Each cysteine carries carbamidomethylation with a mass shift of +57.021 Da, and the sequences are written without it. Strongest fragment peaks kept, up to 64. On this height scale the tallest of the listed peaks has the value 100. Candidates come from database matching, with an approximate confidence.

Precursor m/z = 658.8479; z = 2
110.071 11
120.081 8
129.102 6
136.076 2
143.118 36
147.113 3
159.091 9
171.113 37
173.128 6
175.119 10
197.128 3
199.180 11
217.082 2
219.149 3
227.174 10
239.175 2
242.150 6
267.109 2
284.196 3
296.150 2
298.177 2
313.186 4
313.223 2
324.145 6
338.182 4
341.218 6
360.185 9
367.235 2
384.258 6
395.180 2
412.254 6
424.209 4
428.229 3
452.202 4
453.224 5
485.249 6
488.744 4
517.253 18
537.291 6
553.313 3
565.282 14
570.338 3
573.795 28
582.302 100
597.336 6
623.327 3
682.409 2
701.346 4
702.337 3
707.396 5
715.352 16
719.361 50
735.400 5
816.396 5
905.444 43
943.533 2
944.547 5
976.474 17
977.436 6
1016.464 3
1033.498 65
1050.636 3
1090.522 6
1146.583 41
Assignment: AVLGAWHPFYR
Certainty: very high
Modified residues: none | Molecular formula: C65H89N17O13 | Backbone bonds with an ion: 10 of 10 | Order not shown by the fragments: none
Peak identities:
ion	m/z
H immonium	110.071
F immonium	120.081
Y immonium	136.076
a2	143.118
W immonium	159.091
b2	171.113
y1	175.119
int(LGA)	242.150
b3	284.196
int(WH-CO)	296.150
a4	313.223
int(WH)	324.145
y2	338.182
b4	341.218
y5++	360.185
a5	384.258
int(AWH)	395.180
b5	412.254
int(LGAW)	428.229
int(GAWH)	452.202
y6++	453.224
y3	485.249
y7++	488.744
y8++	517.253
y4-NH3	565.282
y9++	573.795
y4	582.302
y10++	623.327
y5-NH3	702.337
a7	707.396
y5	719.361
b7	735.400
y6	905.444
y7	976.474
y8-NH3	1016.464
y8	1033.498
y9	1146.583

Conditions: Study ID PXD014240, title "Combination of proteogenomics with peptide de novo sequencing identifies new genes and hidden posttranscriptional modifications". Organism: Sordaria macrospora. Sample conditions: strain: R19027 (wild type); genotype: wild type; genome: PRJNA391581; material: mycelium; time: 7 days; medium: BMM liquid medium; method: trypsin digestion, pH 8. Cleaved with trypsin.